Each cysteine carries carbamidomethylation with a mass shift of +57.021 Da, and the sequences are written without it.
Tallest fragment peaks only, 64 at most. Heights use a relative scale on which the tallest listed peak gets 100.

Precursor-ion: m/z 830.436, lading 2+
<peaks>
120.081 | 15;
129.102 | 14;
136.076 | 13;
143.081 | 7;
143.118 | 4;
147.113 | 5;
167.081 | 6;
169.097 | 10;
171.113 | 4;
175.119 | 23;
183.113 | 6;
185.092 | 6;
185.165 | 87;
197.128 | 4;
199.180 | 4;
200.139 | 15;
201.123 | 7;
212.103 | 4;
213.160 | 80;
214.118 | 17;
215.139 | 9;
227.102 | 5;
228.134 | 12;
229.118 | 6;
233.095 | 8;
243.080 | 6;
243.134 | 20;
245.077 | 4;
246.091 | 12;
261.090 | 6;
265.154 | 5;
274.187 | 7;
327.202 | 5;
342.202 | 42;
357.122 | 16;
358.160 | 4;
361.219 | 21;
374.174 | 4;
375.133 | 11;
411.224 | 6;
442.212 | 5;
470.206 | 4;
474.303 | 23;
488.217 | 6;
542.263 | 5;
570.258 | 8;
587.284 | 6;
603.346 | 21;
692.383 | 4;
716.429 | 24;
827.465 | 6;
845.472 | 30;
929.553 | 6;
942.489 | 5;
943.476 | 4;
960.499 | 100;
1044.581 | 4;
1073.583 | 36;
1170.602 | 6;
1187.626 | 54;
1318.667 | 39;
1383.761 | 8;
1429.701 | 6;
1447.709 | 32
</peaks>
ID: VLEMNIDELELSVR
Conf.: 99%
Competing matches: none close
Monoisotopic mass: 1658.8549 Da | Matched intensity: 83% | Bonds covered: 12 of 13 | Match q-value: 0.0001 | Protein match: DNA-directed RNA polymerase subunit alpha (rpoA, C7GCX5) | Location: 252-265 | Neutral mass: 1658.857 Da | Order taken from the database: V1-L2
Assigned peaks: 175.119 = y1; 183.113 = int LS-H2O; 185.165 = a2; 200.139 = int NI-CO; 201.123 = int LS; 213.160 = b2; 215.139 = int LE-CO; 228.134 = int NI; 229.118 = int ID; 233.095 = int EM-CO; 243.080 = int EM-H2O; 243.134 = int LE; 245.077 = int DE; 246.091 = int MN; 261.090 = int EM; 274.187 = y2; 342.202 = b3; 357.122 = int EMN-H2O; 358.160 = int IDE; 361.219 = y3; 374.174 = int LEM; 375.133 = int EMN; 474.303 = y4; 488.217 = int LEMN; 570.258 = b5-NH3; 587.284 = b5; 603.346 = y5; 716.429 = y6; 827.465 = y7-H2O; 845.472 = y7; 942.489 = y8-H2O; 943.476 = y8-NH3; 960.499 = y8; 1073.583 = y9; 1170.602 = y10-NH3; 1187.626 = y10; 1318.667 = y11; 1429.701 = y12-H2O; 1447.709 = y12

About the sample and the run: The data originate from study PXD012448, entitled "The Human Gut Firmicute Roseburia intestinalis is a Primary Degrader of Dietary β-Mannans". Sample from Roseburia intestinalis L1-82. Mid-exponential cultures; bead-beating lysis, TCA precipitation, SDS-PAGE cut into five slices, in-gel tryptic digestion, C18 ZipTip desalting; nanoLC-MS/MS on Q Exactive; MaxQuant label-free quantification. Proteins were cut into peptides with trypsin. Instrument: Q Exactive; fragmentation: HCD.